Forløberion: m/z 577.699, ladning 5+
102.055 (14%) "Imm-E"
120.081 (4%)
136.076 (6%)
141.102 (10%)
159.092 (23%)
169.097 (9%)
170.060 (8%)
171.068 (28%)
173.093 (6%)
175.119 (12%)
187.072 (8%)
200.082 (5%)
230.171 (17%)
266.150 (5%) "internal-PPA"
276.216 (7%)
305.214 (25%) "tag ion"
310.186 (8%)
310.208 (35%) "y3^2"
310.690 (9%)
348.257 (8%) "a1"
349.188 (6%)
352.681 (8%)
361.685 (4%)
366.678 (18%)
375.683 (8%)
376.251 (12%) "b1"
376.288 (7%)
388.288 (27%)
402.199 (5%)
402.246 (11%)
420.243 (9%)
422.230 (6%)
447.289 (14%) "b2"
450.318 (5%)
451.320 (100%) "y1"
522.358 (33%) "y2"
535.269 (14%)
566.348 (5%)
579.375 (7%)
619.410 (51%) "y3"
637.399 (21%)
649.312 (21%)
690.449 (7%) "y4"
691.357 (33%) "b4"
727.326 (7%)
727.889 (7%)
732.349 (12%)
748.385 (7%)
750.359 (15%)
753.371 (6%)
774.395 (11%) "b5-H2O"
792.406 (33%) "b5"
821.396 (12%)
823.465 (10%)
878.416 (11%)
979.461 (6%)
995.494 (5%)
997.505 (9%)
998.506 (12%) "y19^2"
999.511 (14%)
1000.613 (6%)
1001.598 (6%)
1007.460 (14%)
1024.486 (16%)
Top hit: (tmtpro)-AAEDTPPATASSDSSSTTAAAAPAK(tmtpro) (90%)
PTMs: a TMTpro tag on the N-terminus and a TMTpro tag on K25 | Matched intensity: 44%

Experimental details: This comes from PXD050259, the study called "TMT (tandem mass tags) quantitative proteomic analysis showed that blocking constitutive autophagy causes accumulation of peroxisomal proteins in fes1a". Sample: Arabidopsis thaliana. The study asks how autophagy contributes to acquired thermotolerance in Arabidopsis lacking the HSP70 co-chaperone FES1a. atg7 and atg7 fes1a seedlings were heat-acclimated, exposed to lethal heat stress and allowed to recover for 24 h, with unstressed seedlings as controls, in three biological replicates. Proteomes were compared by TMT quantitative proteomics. Sample details: material: seedlings; medium: MS solid medium. The protease here was trypsin. Measured on Q Exactive HF (HCD).